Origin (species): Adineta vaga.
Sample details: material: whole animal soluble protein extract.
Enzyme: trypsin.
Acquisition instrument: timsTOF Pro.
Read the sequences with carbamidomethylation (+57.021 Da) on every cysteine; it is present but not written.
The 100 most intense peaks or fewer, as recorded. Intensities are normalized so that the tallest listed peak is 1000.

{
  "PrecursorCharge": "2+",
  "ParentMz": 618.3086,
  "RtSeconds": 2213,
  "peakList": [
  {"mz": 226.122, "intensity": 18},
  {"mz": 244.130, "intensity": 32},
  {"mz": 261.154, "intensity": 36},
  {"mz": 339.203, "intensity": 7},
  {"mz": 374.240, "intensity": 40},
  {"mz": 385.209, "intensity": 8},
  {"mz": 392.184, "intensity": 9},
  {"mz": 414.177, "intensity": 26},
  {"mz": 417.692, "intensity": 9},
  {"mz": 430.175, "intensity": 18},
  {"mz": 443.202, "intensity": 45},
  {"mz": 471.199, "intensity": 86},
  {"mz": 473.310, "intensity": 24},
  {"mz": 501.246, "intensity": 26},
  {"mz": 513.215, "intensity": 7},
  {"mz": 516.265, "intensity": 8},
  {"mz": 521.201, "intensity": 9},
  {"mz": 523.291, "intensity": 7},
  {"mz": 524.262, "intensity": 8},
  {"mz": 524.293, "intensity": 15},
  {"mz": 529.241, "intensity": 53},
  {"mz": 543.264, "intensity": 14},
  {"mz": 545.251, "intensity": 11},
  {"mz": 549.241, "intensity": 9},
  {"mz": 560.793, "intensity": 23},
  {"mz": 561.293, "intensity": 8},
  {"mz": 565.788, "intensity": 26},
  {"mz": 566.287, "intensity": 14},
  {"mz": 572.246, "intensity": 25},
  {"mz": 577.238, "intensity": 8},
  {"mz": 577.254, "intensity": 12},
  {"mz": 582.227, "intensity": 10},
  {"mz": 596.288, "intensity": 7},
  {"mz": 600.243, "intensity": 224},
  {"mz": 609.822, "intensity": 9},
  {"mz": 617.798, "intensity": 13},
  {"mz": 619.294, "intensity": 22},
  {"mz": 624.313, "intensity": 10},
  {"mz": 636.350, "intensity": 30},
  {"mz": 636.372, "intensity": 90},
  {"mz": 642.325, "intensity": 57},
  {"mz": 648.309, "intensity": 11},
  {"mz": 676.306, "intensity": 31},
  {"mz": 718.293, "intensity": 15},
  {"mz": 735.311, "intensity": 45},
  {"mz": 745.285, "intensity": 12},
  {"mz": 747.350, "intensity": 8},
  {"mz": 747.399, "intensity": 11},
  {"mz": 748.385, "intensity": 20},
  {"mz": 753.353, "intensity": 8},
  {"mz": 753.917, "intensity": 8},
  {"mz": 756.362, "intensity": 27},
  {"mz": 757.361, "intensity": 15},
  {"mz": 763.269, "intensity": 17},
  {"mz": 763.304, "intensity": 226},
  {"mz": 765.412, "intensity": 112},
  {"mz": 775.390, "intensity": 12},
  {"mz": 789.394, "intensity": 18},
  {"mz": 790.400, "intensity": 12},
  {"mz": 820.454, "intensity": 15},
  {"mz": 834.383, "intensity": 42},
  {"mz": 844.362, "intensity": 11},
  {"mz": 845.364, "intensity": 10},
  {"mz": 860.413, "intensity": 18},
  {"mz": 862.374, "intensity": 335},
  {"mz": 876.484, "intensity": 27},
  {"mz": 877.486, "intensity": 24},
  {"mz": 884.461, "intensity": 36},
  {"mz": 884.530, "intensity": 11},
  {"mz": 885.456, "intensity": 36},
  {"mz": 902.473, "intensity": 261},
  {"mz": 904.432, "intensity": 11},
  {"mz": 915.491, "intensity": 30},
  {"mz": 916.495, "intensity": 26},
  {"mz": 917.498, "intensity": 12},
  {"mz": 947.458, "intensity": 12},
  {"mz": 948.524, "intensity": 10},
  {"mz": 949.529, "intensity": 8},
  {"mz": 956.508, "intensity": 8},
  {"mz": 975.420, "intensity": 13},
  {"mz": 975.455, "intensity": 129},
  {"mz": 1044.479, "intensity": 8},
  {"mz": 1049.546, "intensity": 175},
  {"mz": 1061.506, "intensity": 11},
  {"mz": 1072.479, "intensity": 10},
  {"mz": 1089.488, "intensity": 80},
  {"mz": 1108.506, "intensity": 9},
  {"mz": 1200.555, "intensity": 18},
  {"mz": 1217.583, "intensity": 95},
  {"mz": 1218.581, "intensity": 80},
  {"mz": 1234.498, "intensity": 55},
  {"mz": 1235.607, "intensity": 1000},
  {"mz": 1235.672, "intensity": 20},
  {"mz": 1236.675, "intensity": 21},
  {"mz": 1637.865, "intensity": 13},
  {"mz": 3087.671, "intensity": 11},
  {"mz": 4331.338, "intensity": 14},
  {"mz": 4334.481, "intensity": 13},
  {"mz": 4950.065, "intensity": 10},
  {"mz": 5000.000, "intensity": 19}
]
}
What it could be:
* DAFHEYVINK	0.99
Mods: none | Elemental formula: C57H82N14O17 | Precursor error: +3.6 ppm | Intensity explained: 75% | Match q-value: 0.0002 | Protein: Mannosylglycerate hydrolase MGH1-like glycoside hydrolase domain-containing protein (XAT740_LOCUS62142, A0A816HDE7)
What each peak is:
m/z 244.130: y2-NH3+
m/z 261.154: y2+
m/z 374.240: y3+
m/z 392.184: internal EYV
m/z 414.177: internal FHE
m/z 430.175: internal HEY
m/z 443.202: a4+
m/z 471.199: b4+
m/z 473.310: y4+
m/z 516.265: y8-H2O++
m/z 529.241: internal HEYV
m/z 545.251: b9++
m/z 560.793: y9++
m/z 561.293: y9++ M+1
m/z 572.246: a5+
m/z 577.238: internal FHEY
m/z 582.227: b5-H2O+
m/z 600.243: b5+
m/z 636.372: y5+
m/z 735.311: a6+
m/z 745.285: b6-H2O+
m/z 747.399: y6-H2O+
m/z 748.385: y6-NH3+
m/z 763.304: b6+
m/z 765.412: y6+
m/z 834.383: a7+
m/z 844.362: b7-H2O+
m/z 845.364: b7-H2O+ M+1
m/z 862.374: b7+
m/z 884.461: y7-H2O+
m/z 885.456: y7-H2O+ M+1
m/z 902.473: y7+
m/z 947.458: a8+
m/z 975.455: b8+
m/z 1049.546: y8+
m/z 1061.506: a9+
m/z 1072.479: b9-NH3+
m/z 1089.488: b9+
m/z 1235.607: prec+